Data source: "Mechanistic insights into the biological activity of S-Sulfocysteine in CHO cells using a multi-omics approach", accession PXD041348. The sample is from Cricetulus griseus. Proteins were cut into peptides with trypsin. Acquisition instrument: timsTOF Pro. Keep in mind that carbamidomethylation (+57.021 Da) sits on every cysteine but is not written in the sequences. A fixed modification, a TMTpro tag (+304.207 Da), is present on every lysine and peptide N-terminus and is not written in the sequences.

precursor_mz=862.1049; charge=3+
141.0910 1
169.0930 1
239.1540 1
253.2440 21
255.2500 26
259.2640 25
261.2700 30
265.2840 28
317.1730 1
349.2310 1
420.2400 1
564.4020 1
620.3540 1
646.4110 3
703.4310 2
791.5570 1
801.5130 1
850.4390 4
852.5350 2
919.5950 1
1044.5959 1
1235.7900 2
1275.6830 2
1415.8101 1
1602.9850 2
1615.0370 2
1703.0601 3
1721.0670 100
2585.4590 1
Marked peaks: 620.3540: y5, 850.4390: b5, 1275.6830: y11
Leading candidate: M(+15.99)QAQAMAEGAPQLSMVGLFQR 0.60
Neutral mass: 2583.293 Da